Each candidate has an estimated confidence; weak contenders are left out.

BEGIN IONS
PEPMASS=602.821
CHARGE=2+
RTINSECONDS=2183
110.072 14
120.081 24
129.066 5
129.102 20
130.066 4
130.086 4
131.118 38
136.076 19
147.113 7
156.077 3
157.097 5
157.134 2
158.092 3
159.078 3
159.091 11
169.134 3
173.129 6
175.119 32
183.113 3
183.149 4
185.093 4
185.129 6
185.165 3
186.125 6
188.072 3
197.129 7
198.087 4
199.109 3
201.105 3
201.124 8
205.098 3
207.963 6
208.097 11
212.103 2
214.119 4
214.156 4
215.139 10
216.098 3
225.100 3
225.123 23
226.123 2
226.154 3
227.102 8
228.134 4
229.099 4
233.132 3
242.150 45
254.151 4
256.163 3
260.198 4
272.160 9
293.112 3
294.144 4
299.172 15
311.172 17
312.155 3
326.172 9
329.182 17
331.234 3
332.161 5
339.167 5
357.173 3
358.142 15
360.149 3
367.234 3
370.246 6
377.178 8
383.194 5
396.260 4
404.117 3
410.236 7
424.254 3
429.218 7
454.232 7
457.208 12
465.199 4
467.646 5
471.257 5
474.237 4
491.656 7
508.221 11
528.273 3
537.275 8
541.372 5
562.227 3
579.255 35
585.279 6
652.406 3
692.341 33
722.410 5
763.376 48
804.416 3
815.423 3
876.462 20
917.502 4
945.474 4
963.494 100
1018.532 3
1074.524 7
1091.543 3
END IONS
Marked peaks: {"157.134": "int(LA-CO)", "158.092": "y1-NH3", "173.129": "int(SL-CO)", "175.119": "y1", "183.113": "int(SL-H2O)", "185.129": "int(LA)", "198.087": "int(QS-H2O)", "201.124": "int(SL)", "214.156": "a2", "216.098": "int(QS)", "225.123": "b2-NH3", "242.150": "b2", "254.151": "int(SLA-H2O)", "272.160": "int(SLA)", "311.172": "b3-H2O", "312.155": "b3-NH3", "329.182": "b3", "360.149": "y3-NH3", "377.178": "y3", "424.254": "b4-H2O", "508.221": "y4", "537.275": "y10-H2O++", "562.227": "y5-NH3", "579.255": "y5", "692.341": "y6", "763.376": "y7", "876.462": "y8", "963.494": "y9", "1074.524": "y10-NH3", "1091.543": "y10"}
Candidate peptides:
#1 LQSLAIAMSDR: 99%
Modified residues: none | Calculated mass: 1203.6282 Da | Order taken from the database: S9-D10

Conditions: The digestion used trypsin. Measured on Q Exactive (HCD).